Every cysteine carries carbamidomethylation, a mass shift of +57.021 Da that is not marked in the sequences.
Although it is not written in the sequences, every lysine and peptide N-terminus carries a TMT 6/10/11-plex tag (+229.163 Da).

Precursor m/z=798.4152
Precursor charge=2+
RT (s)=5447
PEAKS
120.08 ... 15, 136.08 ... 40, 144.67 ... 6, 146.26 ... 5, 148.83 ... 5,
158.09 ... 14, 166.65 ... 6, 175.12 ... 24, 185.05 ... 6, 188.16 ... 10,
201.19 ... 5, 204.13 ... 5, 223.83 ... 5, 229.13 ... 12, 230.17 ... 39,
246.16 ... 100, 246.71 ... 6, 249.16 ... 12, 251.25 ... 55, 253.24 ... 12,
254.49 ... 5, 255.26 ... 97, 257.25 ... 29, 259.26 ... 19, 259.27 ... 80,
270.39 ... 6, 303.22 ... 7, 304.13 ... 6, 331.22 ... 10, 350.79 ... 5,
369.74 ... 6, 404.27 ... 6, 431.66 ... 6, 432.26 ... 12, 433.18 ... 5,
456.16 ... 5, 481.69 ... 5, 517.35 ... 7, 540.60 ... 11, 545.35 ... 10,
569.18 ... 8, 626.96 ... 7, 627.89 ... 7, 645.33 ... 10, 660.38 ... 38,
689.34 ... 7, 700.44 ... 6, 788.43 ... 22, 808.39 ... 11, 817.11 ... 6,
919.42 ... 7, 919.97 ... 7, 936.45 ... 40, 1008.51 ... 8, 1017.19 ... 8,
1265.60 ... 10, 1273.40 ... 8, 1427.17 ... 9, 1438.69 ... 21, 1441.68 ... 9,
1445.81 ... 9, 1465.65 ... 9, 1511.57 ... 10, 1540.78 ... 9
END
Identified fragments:
136.08  Y immonium
158.09  y_1-NH3
175.12  y_1
229.13  y_2-NH3
230.17  tag ion
246.16  y_2
303.22  a_1
331.22  b_1
404.27  a_2
432.26  b_2
517.35  a_3
545.35  b_3
645.33  y_7
660.38  b_4
788.43  b_5
808.39  y_8
919.42  y_9-NH3
936.45  y_9
1008.51  b_7
1265.60  y_12
Putative IDs:
1. TTLDQYGVGADAR [confident, 99%]
Theoretical neutral mass: 1594.8154 Da | Intensity explained: 42% | Bond coverage: 9 of 12 | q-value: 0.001 | Protein match: Kindlin 2 (MGAL_10B009479, A0A8B6G210) | Protein's organism: Mytilus galloprovincialis | Residues the ladder does not order: V8-D11

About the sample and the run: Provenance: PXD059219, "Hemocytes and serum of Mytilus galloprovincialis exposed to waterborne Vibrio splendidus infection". The sample is from Mytilus galloprovincialis. Sample details: run type: fraction series; material: hemocytes; tmt mix: 5 control and 5 Vibrio splendidus infected pools; fraction: high pH fraction 3. Protein cleavage by trypsin. MS used: LTQ Orbitrap Elite.